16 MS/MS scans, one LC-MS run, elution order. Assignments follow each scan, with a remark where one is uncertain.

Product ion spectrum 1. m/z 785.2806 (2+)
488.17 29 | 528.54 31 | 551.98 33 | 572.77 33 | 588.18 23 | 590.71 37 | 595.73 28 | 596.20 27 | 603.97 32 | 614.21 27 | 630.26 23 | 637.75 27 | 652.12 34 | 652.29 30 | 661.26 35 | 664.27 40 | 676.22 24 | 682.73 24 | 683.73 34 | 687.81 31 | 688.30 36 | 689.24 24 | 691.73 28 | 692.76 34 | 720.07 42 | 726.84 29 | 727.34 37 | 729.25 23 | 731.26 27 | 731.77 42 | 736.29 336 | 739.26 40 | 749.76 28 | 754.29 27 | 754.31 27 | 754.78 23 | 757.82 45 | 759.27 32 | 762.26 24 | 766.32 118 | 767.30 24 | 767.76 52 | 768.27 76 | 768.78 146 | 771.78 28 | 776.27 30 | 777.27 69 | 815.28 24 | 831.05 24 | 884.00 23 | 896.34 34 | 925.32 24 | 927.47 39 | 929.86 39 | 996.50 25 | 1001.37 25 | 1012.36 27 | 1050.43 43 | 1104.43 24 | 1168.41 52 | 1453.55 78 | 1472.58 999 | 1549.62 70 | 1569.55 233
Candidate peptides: none found

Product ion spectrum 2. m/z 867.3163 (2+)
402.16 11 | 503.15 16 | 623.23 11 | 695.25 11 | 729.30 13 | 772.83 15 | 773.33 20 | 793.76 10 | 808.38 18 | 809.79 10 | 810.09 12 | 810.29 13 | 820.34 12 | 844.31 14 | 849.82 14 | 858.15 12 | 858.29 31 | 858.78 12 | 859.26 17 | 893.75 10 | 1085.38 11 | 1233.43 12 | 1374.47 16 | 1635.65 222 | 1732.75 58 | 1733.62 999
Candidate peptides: no reliable match

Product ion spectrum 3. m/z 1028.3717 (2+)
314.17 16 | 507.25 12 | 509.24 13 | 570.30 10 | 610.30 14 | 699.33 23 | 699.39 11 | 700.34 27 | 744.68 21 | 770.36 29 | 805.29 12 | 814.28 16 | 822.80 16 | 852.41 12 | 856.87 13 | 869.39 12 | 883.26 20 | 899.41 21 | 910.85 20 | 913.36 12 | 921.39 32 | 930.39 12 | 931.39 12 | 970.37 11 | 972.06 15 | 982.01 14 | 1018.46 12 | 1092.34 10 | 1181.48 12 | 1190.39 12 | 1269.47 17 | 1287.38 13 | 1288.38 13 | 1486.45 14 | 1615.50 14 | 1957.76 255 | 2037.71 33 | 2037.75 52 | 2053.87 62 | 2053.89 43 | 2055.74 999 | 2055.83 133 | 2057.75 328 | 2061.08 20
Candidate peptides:
* ALEQQEAES[+79.9663]DSS[+79.9663]DTEEK | 25%
* ALEQQEAES[+79.9663]DS[+79.9663]SDTEEK | 20%
* ALEQQEAES[+79.9663]DSSDT[+79.9663]EEK | 15%
* ALEQQEAESDS[+79.9663]S[+79.9663]DTEEK | 15%
Too few site-determining ions to place the modification firmly.
Matched peaks under the best match:
- 2055.74: parent
- 770.36: b7
- 699.33: b6
- 899.41: b8
- 822.80: y14-H3PO4^2
- 314.17: b3
- 1486.45: y12
- 570.30: b5

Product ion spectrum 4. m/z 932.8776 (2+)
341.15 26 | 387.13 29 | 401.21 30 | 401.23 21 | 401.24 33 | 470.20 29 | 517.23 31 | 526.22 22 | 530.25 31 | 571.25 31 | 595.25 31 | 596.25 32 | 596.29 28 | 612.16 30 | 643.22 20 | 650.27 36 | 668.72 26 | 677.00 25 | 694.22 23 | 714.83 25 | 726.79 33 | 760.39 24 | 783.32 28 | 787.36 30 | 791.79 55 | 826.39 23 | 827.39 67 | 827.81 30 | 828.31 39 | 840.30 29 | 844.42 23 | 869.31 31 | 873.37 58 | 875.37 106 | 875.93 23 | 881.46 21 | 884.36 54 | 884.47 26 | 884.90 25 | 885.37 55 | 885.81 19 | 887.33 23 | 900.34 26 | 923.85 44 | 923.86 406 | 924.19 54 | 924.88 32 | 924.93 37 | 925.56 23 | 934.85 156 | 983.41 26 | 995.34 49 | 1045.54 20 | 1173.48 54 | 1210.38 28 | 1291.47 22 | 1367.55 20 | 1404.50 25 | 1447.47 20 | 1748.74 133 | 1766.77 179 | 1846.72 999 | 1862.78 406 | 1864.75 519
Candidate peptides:
* QIS[+79.9663]EDS[+79.9663]ERTGGSPSVR | 40%
* QIS[+79.9663]EDSERTGGS[+79.9663]PSVR | 5%
Too few site-determining ions to place the modification firmly.
Matched peaks under the best match:
- 1864.75: parent
- 923.86: parent-H2O^2
- 760.39: y8
- 1045.54: y10

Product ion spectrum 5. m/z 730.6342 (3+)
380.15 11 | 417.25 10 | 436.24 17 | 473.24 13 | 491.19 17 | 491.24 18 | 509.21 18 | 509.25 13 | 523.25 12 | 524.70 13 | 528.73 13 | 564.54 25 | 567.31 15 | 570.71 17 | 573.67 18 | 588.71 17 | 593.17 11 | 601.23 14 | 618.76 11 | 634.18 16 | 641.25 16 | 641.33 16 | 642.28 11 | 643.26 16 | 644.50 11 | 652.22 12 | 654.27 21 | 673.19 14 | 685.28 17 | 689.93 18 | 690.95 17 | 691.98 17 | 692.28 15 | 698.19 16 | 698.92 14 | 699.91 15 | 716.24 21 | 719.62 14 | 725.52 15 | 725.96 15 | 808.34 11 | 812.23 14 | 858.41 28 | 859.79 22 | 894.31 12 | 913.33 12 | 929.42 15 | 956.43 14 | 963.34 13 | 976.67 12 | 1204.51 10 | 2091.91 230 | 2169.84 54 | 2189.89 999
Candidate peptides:
* S[+79.9663]GRESVSTASDQPS[+79.9663]HSLER | 15%
* SGRES[+79.9663]VSTASDQPS[+79.9663]HSLER | 10%
* SGRESVSTAS[+79.9663]DQPS[+79.9663]HSLER | 10%
* SGRESVS[+79.9663]TASDQPS[+79.9663]HSLER | 10%
Too few site-determining ions to place the modification firmly.
Matched peaks under the best match:
- 2189.89: parent
- 570.71: b11-NH3^2
- 643.26: b12^2
- 641.33: y5
- 808.34: y6
- 417.25: y3

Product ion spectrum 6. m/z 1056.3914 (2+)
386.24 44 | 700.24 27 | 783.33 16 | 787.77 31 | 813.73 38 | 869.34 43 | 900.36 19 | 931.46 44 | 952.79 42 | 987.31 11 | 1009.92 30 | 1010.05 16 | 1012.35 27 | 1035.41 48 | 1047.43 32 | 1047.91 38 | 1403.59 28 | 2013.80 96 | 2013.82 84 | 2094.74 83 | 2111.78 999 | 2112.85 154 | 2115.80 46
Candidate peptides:
* KGSLDSDNDDS[+79.9663]DC[+57.0215]PYSEK | 35%
* KGSLDS[+79.9663]DNDDSDC[+57.0215]PYSEK | 15%
Too few site-determining ions to place the modification firmly.
Matched peaks under the best match:
- 2111.78: parent
- 386.24: b4
- 1047.43: b10
- 783.33: y6

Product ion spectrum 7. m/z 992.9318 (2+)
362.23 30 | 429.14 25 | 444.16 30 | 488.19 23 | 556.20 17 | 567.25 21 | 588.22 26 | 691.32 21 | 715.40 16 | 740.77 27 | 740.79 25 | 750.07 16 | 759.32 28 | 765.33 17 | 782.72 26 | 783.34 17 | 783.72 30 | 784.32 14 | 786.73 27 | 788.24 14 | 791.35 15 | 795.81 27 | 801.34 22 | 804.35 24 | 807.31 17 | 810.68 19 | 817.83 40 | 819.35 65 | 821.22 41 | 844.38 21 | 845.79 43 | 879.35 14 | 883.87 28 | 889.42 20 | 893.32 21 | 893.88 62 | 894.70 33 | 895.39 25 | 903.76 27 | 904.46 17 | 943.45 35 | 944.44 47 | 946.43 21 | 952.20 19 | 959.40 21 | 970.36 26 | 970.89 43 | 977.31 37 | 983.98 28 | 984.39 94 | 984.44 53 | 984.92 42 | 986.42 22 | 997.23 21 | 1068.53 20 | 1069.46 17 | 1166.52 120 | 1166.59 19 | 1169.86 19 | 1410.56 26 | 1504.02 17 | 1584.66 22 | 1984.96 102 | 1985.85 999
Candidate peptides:
* TVNSGGSSEPSPTEVDVS[+79.9663]R | 55%
* TVNSGGSSEPS[+79.9663]PTEVDVSR | 5%
Too few site-determining ions to place the modification firmly.
Matched peaks under the best match:
- 1166.52: y10
- 819.35: b9
- 883.87: y17-H2O^2
- 986.42: b11-NH3
- 801.34: b9-H2O
- 1068.53: y10-H3PO4
- 783.34: y15-H2O^2
- 1069.46: y9
- 556.20: y4
- 791.35: a9
- 784.32: y6

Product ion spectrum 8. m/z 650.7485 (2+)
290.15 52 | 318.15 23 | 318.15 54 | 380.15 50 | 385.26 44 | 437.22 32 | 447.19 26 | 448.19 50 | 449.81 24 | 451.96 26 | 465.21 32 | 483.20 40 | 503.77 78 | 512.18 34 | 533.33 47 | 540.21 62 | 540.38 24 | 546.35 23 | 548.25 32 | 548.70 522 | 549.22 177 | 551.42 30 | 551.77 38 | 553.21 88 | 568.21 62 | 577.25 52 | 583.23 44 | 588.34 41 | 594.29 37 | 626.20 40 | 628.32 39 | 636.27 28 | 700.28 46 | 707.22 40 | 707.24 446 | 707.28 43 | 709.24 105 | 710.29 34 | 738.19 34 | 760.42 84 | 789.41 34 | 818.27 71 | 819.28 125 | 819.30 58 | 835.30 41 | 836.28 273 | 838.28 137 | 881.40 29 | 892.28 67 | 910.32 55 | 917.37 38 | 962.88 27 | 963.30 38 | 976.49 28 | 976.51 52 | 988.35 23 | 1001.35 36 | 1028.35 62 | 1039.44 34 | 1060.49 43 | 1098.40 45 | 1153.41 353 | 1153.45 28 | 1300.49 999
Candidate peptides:
* FGPYESY[+79.9663]DSR | 90%
Mods: phosphorylation on Y7; Chemical formula: C55H74N13O22P; Calculated mass: 1299.4809 Da; Share of listed intensity explained: 33%; Bond coverage: 4 of 9; Species: Homo sapiens
Matched peaks:
- 548.70: y8^2
- 707.24: y5
- 1153.41: y9
- 836.28: y6
- 818.27: y6-H2O
- 568.21: y9-H2O^2
- 465.21: b4
- 447.19: GPYE internal
- 318.15: GPY internal

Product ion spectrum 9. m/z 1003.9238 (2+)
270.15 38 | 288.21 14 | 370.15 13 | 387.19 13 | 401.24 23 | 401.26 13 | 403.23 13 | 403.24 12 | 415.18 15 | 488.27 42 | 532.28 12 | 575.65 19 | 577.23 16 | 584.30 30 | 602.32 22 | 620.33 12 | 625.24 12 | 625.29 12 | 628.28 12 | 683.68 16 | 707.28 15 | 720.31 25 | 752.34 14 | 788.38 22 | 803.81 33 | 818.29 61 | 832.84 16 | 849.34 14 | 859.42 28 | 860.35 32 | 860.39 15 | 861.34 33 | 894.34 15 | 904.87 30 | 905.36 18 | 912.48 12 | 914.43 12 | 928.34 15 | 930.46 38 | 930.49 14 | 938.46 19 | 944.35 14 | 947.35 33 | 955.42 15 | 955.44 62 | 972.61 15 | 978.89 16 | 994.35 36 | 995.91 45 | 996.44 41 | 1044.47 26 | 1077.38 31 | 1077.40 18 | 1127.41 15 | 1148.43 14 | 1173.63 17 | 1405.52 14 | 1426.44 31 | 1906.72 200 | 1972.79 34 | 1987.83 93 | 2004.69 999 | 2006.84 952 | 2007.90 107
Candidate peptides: no reliable match

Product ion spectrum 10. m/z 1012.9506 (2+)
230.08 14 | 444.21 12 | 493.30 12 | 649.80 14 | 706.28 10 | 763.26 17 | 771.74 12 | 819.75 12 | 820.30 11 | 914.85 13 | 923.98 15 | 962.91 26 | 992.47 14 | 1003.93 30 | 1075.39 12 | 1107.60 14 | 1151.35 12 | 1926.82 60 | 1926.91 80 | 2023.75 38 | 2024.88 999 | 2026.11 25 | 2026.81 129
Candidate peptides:
* SVPVNNLPERS[+79.9663]PTDS[+79.9663]PR | 40%
* S[+79.9663]VPVNNLPERSPTDS[+79.9663]PR | 5%
* SVPVNNLPERSPT[+79.9663]DS[+79.9663]PR | 5%
Too few site-determining ions to place the modification firmly.
Matched peaks under the best match:
- 2024.88: parent
- 1003.93: parent-H2O^2
- 1075.39: y8

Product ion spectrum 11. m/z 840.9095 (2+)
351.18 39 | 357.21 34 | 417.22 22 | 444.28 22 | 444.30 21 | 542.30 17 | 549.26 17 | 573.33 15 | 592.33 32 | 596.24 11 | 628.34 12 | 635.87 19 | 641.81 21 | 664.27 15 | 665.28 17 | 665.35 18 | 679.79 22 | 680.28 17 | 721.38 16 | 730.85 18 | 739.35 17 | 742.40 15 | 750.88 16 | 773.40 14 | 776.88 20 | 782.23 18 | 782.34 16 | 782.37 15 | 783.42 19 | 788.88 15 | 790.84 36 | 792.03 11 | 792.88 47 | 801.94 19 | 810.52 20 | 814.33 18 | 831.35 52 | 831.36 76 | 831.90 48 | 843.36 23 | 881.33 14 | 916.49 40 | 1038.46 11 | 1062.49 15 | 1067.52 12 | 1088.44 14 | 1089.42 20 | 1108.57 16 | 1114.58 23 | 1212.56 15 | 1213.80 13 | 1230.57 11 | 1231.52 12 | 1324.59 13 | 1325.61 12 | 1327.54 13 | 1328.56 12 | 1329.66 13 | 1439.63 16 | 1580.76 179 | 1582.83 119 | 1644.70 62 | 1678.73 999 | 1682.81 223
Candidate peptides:
* KIDPSSS[+79.9663]LEAEPLSK | 35%
* KIDPS[+79.9663]SSLEAEPLSK | 25%
* KIDPSS[+79.9663]SLEAEPLSK | 25%
Too few site-determining ions to place the modification firmly.
Species: Homo sapiens
Matched peaks under the best match:
- 831.90: parent-H2O^2
- 357.21: b3
- 444.28: y4
- 1439.63: y13
- 573.33: y5
- 773.40: y7

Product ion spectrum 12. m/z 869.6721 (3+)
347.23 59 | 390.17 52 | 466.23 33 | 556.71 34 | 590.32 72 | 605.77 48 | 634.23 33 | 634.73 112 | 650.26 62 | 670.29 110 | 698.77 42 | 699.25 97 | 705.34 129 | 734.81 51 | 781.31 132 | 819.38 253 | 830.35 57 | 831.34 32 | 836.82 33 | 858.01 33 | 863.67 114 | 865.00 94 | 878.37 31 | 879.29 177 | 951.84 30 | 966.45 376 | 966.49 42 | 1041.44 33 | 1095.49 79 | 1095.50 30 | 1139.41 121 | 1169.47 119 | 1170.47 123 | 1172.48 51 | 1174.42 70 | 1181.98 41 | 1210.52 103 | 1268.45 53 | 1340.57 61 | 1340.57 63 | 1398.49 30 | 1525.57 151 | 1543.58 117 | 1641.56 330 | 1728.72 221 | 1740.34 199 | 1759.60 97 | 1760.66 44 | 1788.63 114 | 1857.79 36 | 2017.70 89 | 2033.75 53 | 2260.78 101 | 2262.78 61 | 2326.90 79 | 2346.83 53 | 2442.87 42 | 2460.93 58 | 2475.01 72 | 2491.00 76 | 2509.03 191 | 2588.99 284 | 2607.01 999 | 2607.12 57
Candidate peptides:
* KLSS[+79.9663]S[+79.9663]SEPYEEDEFNDDQSIK | 20%
* KLS[+79.9663]SS[+79.9663]SEPYEEDEFNDDQSIK | 20%
* KLS[+79.9663]S[+79.9663]SSEPYEEDEFNDDQSIK | 20%
* KLSS[+79.9663]SS[+79.9663]EPYEEDEFNDDQSIK | 15%
Too few site-determining ions to place the modification firmly.
Matched peaks under the best match:
- 2607.01: parent
- 966.45: y8
- 1641.56: b13
- 819.38: y7
- 1728.72: y14
- 879.29: b7
- 781.31: b7-H3PO4
- 705.34: y6
- 1170.47: b10-H3PO4
- 1139.41: b9
- 1543.58: b13-H3PO4
- 863.67: parent-H2O^3
- 1788.63: b14
- 634.73: b10^2
- 670.29: y11^2
- 1210.52: y10
- 2260.78: b18
- 699.25: b11^2
- 2017.70: b16
- 590.32: y5
- 1174.42: b19^2
- 650.26: b11-H3PO4^2
- 347.23: y3
- 2460.93: b20
- 1268.45: b10
- 390.17: EPY internal
- 734.81: y12^2
- 605.77: y10^2
- 2442.87: b20-H2O
- 1181.98: b20-H3PO4^2
- 1857.79: y15
- 1041.44: b9-H3PO4
- 878.37: b8-H3PO4
- 951.84: b15^2
- 1095.50: y9

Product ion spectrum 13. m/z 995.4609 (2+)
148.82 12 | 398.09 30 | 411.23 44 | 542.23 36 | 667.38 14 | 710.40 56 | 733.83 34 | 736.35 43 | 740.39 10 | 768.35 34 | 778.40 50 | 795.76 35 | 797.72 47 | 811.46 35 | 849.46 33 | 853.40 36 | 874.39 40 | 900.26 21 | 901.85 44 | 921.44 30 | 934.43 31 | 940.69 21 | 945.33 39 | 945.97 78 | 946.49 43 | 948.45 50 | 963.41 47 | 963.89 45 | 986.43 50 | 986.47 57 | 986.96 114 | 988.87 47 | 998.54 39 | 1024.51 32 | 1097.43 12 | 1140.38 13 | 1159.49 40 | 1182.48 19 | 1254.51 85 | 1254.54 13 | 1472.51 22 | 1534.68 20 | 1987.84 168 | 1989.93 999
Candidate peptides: no peptide assigned

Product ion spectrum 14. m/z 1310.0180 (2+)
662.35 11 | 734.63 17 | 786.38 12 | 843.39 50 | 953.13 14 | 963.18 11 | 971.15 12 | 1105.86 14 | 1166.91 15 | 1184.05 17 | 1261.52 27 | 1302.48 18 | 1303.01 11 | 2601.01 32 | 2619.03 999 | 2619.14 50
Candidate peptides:
* YGLLQSSDNS[+79.9663]EDEEEPPDNADSK | 30%
* YGLLQSS[+79.9663]DNSEDEEEPPDNADSK | 25%
Too few site-determining ions to place the modification firmly.
Matched peaks under the best match:
- 2619.03: parent
- 843.39: y8
- 662.35: b6

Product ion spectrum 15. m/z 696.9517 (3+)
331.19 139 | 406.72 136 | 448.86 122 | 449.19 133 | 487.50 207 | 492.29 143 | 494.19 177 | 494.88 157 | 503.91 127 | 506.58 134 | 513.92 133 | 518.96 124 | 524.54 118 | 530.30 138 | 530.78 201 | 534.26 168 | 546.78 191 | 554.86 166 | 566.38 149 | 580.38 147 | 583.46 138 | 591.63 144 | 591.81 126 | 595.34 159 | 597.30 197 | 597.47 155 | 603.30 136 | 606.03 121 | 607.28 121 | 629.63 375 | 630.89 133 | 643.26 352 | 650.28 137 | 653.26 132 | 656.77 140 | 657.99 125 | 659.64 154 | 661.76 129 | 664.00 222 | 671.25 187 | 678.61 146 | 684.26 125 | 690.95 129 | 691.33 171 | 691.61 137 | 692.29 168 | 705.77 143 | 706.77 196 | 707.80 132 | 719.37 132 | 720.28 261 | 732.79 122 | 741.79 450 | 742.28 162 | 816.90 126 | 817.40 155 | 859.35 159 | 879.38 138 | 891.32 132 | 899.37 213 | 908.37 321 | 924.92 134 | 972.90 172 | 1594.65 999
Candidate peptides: no peptide assigned

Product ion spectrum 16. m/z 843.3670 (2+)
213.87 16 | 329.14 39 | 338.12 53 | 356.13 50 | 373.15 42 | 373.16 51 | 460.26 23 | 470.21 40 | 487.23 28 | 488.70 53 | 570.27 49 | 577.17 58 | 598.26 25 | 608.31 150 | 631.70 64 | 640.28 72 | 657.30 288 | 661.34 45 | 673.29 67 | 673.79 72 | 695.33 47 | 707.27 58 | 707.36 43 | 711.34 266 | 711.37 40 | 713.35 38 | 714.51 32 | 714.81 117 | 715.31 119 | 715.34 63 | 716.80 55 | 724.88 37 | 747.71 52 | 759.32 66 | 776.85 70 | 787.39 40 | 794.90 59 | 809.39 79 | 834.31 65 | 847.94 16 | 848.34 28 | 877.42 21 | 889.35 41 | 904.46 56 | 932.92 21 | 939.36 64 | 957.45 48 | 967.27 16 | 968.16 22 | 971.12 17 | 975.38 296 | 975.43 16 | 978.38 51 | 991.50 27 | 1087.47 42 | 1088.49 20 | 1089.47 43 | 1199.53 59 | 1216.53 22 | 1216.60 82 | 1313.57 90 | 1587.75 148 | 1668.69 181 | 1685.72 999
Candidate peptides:
* WADPQISESNFS[+79.9663]PK | 90%
* WADPQISES[+79.9663]NFSPK | 5%
Too few site-determining ions to place the modification firmly.
Mods: phosphorylation on S12; Chemical formula: C72H105N18O27P; Calculated mass: 1684.7134 Da; Share of listed intensity explained: 51%; Bond coverage: 5 of 13; Species: Homo sapiens
Matched peaks under the best match:
- 1685.72: parent
- 975.38: y8
- 657.30: y11^2
- 711.34: b6
- 608.31: y11-H3PO4^2
- 715.31: y12^2 M+1
- 714.81: y12^2
- 1313.57: y11
- 570.27: a5
- 661.34: y6-H3PO4
- 373.15: b3
- 470.21: b4
- 598.26: b5
- 460.26: y4-H3PO4
- 1216.53: y10
- 877.42: y8-H3PO4

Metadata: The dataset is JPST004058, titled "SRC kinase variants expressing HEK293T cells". Sample: Homo sapiens. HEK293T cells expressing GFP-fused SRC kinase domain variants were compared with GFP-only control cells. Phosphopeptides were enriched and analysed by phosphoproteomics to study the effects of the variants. Experimental condition: strain: HEK293T; material: cell lysate; extract: TiO2 phosphopeptide enrichment. Cleaved with trypsin.